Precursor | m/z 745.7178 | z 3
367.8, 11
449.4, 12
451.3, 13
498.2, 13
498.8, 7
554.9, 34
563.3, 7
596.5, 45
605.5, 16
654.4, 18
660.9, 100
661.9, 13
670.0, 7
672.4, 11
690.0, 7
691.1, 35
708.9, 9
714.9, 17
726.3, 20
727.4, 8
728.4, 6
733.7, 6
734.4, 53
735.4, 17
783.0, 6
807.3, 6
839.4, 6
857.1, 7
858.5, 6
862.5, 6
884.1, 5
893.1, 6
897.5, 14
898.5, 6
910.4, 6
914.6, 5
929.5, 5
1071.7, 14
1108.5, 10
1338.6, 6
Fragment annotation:
* 367.8 = y_4++
* 449.4 = y_5++
* 451.3 = y_1+
* 498.2 = b_6++
* 554.9 = b_7++
* 596.5 = b_8-H2O++
* 605.5 = b_8++
* 660.9 = b_9-H2O++
* 670.0 = b_9++
* 734.4 = y_4+
* 735.4 = y_4+ 13C
* 884.1 = b_13-H2O++
* 893.1 = b_13++
* 897.5 = y_5+
* 898.5 = y_5+ 13C
* 1108.5 = b_7+
* 1338.6 = b_9+
ID: (tmtpro)-DDLM(ox)EALTEYPDAK(tmtpro)
Confidence: fairly confident
Modifications: a TMTpro tag on the N-terminus, oxidation on M4 and a TMTpro tag on K14
Theoretical neutral mass: 2234.1274 Da
Mass error: +1.9 ppm
Explained intensity: 61%
Cleavages seen: 6 of 13
Protein match: Cyclic nucleotide-gated channel alpha-1 (CNGA1, P29973)
Species: Homo sapiens
Order not fixed by the main ion series: D1-A6, P11-A13

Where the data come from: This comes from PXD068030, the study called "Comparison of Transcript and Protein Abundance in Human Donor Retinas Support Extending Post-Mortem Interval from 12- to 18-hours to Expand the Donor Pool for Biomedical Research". Species of origin: Homo sapiens. Sample conditions: material: retina (macular punch inferior to fovea); mixed in multiplex: post-mortem interval 12 h and 18 h, 7 donors; fraction: high pH fraction 20% acetonitrile. The digesting enzyme was trypsin. Instrument: Orbitrap Eclipse, CID. Low-resolution MS/MS; allow 0.5 m/z on fragment masses.